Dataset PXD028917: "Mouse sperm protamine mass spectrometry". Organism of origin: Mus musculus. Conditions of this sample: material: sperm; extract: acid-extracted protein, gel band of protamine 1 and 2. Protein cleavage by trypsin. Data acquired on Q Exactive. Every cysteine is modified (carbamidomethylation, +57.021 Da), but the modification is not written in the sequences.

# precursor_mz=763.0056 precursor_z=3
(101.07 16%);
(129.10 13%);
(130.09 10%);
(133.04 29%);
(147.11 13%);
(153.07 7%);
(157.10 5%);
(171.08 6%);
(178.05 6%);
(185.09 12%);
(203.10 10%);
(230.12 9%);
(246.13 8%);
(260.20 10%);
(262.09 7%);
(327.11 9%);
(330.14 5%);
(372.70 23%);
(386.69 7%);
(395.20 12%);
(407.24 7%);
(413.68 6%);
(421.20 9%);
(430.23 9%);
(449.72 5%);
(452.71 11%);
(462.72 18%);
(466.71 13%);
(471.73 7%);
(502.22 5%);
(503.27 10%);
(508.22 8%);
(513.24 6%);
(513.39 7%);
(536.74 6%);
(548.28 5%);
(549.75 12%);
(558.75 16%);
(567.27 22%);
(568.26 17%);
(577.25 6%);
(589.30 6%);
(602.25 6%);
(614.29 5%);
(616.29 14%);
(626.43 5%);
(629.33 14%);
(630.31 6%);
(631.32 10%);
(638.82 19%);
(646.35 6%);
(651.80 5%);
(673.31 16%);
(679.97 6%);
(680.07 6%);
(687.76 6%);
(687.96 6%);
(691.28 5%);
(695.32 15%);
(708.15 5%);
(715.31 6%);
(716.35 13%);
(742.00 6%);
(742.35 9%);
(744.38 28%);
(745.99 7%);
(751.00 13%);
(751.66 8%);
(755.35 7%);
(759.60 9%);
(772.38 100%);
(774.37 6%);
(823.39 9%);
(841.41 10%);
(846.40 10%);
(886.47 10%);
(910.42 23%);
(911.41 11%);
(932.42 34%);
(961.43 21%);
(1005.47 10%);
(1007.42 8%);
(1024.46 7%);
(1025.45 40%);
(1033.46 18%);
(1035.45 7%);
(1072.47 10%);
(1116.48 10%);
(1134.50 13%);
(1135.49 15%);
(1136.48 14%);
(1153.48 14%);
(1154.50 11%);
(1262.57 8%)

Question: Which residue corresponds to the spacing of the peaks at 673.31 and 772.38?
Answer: The separation is 99.07, consistent with valine (V) at residue mass 99.07.

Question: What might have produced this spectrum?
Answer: CLRGEGVCTTQN[+0.9840]SQQCM[+15.9949]LK
P(correct): 0.95

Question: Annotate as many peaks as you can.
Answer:
ion	m/z
immonium Q	101.07
y1-H2O	129.10
y1-NH3	130.09
a1	133.04
y1	147.11
int(GV)	157.10
int(TT-H2O)	185.09
int(TT)	203.10
int(TQ)	230.12
a2	246.13
y2	260.20
int(CT)	262.09
b7++	386.69
y3	407.24
b3	430.23
b8++	466.71
y4-CH4SO	503.27
b9-H2O++	508.22
b10-H2O++	558.75
y4	567.27
y9++	577.25
b5	616.29
b6	673.31
y5	695.32
a7	744.38
b7-NH3	755.35
b7	772.38
y6	823.39
y7	910.42
b8	932.42
a9	1005.47
y17++	1007.42
y8	1025.45
b9	1033.46
b10-H2O	1116.48
b10	1134.50
y9-H2O	1135.49
y9-NH3	1136.48
y9	1153.48
b11	1262.57